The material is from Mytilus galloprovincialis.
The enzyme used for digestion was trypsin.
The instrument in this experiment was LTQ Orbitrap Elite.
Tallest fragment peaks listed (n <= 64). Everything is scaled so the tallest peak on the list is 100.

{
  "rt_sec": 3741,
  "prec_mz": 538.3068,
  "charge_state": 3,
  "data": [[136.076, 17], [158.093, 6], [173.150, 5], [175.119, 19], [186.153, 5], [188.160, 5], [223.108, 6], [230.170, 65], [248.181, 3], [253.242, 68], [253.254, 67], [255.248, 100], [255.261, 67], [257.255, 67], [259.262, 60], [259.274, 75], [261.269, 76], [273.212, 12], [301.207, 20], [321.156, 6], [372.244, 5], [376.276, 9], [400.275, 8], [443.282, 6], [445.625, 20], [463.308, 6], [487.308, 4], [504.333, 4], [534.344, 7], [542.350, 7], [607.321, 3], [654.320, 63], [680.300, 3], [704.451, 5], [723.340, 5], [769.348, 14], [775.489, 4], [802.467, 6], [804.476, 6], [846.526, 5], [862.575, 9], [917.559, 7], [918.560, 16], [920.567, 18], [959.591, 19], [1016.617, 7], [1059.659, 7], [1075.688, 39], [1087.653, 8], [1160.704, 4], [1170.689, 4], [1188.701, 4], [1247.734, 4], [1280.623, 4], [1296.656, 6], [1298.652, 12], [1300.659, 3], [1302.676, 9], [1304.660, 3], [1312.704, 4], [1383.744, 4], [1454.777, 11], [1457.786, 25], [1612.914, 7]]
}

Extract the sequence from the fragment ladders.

The neutral mass calculated from the precursor m/z 538.3068 and charge 3+ is 1611.899 Da.

Beginning at water plus a proton (19.018), read the y ions from the C-terminus:
y1 175.119: +156.101 = R
y? 654.320: +479.201 = an unassigned stretch
y? 769.348: +115.028 = D
y? 1312.704: +543.356 = a mass that would fit K(+229.16) + W
Gap from the last y ion to MH+: 300.20 = A with the terminal +229.16

b ions read from the N-terminal end; the starting point is a proton (1.007):
b1 301.207: +300.200 = A with the terminal +229.16
b2 400.275: +99.068 = V
b3 487.308: +87.033 = S
b5 959.591: +472.283 = a mass that would fit D + K(+229.16)
b6 1016.617: +57.026 = G
b7 1087.653: +71.036 = A
b8 1188.701: +101.048 = T
End of the b ladder to MH+ - H2O: 406.19 = an unassigned stretch

Across the two ladders, b 487.308 to the complement of y 769.348: 357.26 = K(+229.16)
Across the two ladders, b 1188.701 to the complement of y 175.119: 250.09 = a mass that would fit S + Y

Putting the steps together: [TMT6plex]-AVSK[TMT6plex]DGAT(250.09 Da)R. This is not a full sequence.

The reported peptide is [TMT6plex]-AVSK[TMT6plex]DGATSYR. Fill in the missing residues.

- SY: calculated 250.095, observed 250.09
The whole peptide comes to 1611.899 Da, against 1611.899 measured.

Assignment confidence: almost certain, 99%
Annotated peaks: 175.12 = y1, 654.32 = y6, 769.35 = y7, 607.32 = y9^2, 1312.70 = y10, 301.21 = b1, 400.28 = b2, 487.31 = b3, 959.59 = b5, 1016.62 = b6, 1087.65 = b7, 1188.70 = b8, 158.09 = y1-NH3, 321.16 = y2-NH3, 1170.69 = b8-H2O, 273.21 = a1, 1059.66 = a7, 1160.70 = a8, 1612.91 = parent, 136.08 = imm Y, 230.17 = whole tag